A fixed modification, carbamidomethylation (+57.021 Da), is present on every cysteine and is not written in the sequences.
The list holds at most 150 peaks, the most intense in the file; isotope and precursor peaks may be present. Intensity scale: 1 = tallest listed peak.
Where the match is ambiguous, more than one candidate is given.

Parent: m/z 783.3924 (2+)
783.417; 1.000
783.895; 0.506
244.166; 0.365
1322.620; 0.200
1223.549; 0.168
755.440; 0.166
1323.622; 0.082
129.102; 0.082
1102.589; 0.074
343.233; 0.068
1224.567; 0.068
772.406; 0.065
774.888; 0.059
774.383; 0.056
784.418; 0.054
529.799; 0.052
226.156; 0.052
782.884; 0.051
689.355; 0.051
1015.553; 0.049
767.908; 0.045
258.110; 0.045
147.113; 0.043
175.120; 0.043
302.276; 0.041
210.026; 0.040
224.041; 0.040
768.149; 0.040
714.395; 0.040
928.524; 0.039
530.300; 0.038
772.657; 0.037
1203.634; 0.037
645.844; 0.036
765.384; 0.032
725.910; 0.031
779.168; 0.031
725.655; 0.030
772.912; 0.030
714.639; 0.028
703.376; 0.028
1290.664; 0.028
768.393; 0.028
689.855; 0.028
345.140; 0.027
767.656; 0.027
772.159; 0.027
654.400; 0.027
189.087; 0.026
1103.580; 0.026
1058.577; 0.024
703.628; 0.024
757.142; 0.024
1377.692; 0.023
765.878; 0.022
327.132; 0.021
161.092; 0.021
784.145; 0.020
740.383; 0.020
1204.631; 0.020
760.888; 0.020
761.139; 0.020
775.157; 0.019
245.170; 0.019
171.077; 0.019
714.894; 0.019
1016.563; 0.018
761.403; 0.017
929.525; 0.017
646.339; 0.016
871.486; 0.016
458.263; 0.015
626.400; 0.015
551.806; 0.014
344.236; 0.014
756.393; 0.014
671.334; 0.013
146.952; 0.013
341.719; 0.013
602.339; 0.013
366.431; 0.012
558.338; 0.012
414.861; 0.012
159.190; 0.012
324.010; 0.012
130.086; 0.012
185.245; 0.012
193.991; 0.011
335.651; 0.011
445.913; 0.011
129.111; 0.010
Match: STSSTSSGGSRLDVPK
Confidence in the match: high
PTMs: none | Elemental formula: C62H108N20O27 | Calculated monoisotopic mass: 1564.7693 Da | Matched intensity: 36% | Neutral mass: 1564.770 Da | Stretches of unproven order: S1-T2, G8-L12
Matched peaks: y1-18 = 129.102; y1-17 = 130.086; y1 = 147.113; a2 = 161.092; b2-18 = 171.077; b2 = 189.087; y2-18 = 226.156; y2 = 244.166; y2 isotope = 245.170; b3-18 = 258.110; y3 = 343.233; y3 isotope = 344.236; b4-18 = 345.140; y4 = 458.263; y13^2+ = 645.844; y14^2+ = 689.355; y14^2+ isotope = 689.855; precursor-18^2+ = 774.383; precursor-17^2+ = 774.888; y9 = 928.524; y9 isotope = 929.525; y10 = 1015.553; y10 isotope = 1016.563; y11 = 1102.589; y12 = 1203.634; y12 isotope = 1204.631; b13 = 1223.549; y13 = 1290.664; b14 = 1322.620; b14 isotope = 1323.622; y14 = 1377.692

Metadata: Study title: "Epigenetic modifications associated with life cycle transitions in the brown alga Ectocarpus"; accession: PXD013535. Biological source: Ectocarpus siliculosus. Sample details: strain: Ec32; material: histones from isolated nuclei; extract: acid-extracted histones, SDS-PAGE gel band, protease digest. Proteolysis: trypsin. Acquisition: HCD on Q Exactive HF-X.